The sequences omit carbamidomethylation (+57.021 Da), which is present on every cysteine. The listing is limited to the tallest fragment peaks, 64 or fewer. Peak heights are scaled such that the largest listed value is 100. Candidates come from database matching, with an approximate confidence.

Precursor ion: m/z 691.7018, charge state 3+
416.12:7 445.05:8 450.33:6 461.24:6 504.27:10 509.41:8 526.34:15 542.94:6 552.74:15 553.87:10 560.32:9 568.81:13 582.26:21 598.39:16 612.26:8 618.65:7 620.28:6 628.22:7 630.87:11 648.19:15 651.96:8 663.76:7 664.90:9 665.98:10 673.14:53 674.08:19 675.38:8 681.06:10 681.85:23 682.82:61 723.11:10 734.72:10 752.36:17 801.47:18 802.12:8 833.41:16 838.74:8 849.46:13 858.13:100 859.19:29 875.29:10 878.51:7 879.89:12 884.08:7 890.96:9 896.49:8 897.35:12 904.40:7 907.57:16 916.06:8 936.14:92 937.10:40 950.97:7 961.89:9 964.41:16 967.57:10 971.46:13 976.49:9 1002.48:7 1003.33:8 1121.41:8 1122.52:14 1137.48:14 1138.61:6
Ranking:
1. MAGVIVNQVAQNGYRPDLK (0.99)
Modifications: none
Precursor mass error: -0.1 ppm
Intensity explained: 31%
Backbone bonds with an ion: 7 of 18
Protein match: Ribosomal eL28/Mak16 domain-containing protein (KP509_25G035500, A0A8T2RRV6)
Protein positions: 96-114
Stretches of unproven order: G3-V4, I5-V6, N7-Q8, V9-Y14, R15-L18
Peak annotations:
416.12 7 none
445.05 8 none
450.33 6 none
461.24 6 none
504.27 10 none
509.41 8 none
526.34 15 none
542.94 6 none
552.74 15 none
553.87 10 none
560.32 9 none
568.81 13 none
582.26 21 none
598.39 16 none
612.26 8 none
618.65 7 none
620.28 6 none
628.22 7 y5
630.87 11 y11^2
648.19 15 y18^3
651.96 8 none
663.76 7 none
664.90 9 none
665.98 10 none
673.14 53 none
674.08 19 none
675.38 8 none
681.06 10 none
681.85 23 none
682.82 61 none
723.11 10 none
734.72 10 none
752.36 17 y13^2
801.47 18 y14^2 or b15^2
802.12 8 none
833.41 16 none
838.74 8 none
849.46 13 none
858.13 100 y15^2
859.19 29 none
875.29 10 none
878.51 7 none
879.89 12 none
884.08 7 none
890.96 9 none
896.49 8 none
897.35 12 none
904.40 7 none
907.57 16 b17^2 or y16^2
916.06 8 none
936.14 92 y17^2
937.10 40 none
950.97 7 none
961.89 9 none
964.41 16 b18^2
967.57 10 none
971.46 13 y18^2
976.49 9 none
1002.48 7 none
1003.33 8 none
1121.41 8 none
1122.52 14 none
1137.48 14 none
1138.61 6 none

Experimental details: The specimen is from Ceratopteris richardii. Enzyme used for proteolysis: trypsin. The peptides were measured on Orbitrap Fusion. Fragment masses are of low resolution, good to about 0.5 m/z.